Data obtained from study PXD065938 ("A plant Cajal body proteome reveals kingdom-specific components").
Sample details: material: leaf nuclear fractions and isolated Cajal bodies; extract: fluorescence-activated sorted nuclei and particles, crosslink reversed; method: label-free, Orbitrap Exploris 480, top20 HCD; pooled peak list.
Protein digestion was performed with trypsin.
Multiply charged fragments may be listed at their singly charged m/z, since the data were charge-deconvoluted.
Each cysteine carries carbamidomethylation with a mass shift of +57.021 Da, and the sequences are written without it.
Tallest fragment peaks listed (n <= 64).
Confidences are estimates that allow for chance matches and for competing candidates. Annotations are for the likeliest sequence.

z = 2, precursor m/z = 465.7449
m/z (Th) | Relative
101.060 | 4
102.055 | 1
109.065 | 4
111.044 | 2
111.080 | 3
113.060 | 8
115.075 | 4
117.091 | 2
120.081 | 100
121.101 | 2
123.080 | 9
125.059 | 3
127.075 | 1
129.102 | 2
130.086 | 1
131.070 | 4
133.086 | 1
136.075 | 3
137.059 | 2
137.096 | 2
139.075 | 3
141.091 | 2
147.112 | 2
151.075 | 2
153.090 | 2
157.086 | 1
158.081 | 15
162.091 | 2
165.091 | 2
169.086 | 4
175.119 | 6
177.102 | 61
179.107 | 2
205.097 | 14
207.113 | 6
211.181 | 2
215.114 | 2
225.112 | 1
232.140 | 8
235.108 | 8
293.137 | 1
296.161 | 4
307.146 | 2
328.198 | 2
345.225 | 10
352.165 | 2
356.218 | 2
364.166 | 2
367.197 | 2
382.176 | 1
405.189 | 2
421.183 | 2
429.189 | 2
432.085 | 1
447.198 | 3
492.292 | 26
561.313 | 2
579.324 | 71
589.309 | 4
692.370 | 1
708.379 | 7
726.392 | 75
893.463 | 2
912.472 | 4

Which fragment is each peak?
120.081 = imm(F); 175.119 = y1; 177.102 = a2; 205.097 = b2; 207.113 = FS-CO internal; 215.114 = y2-NH3; 232.140 = y2; 235.108 = FS internal; 328.198 = y3-NH3; 345.225 = y3; 352.165 = b3; 364.166 = FFS-H2O internal; 382.176 = FFS internal; 421.183 = b4-H2O; 492.292 = y4; 561.313 = y5-H2O; 579.324 = y5; 708.379 = y6-H2O; 726.392 = y6

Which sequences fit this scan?
GFFSFLGR
Match confidence: high, 99%
Not ruled out: none in contention

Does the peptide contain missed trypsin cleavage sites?
Count: 0.

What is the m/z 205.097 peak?
The peak at m/z 205.097 is the ion b2, which here means the first 2 residues (GF), charge 1+.

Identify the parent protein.
Uncharacterized protein LOC104215370 (LOC104215370, A0A1U7VM61, Nicotiana sylvestris), residues 2 to 9 (shared; other genes: 1).